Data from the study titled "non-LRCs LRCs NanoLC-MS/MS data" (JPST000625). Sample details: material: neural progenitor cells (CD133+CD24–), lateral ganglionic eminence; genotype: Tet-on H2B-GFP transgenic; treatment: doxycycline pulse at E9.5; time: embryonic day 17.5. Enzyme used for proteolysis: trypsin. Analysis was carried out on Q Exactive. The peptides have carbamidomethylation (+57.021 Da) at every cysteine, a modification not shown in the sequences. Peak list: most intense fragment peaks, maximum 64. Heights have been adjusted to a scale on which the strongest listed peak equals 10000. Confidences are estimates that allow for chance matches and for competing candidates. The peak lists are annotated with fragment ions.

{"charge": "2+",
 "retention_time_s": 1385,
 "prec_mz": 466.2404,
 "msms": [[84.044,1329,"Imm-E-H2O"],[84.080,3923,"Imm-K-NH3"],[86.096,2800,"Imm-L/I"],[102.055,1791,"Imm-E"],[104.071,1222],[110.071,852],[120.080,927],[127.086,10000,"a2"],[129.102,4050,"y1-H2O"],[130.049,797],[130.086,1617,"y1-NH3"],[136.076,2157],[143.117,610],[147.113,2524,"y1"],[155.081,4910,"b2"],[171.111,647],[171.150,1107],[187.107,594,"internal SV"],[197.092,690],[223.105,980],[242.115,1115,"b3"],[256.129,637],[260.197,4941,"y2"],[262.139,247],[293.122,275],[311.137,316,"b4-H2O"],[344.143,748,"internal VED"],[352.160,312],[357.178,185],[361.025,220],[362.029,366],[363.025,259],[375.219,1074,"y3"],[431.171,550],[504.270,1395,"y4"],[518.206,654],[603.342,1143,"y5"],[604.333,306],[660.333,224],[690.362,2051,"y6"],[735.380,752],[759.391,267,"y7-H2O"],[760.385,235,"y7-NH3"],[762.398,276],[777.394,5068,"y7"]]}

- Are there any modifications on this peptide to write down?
  Negative.

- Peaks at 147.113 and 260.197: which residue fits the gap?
  The observed gap, 113.084, agrees with the residue mass of leucine or isoleucine (L/I), 113.084.

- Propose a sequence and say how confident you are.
  GPSSVEDIK - 99%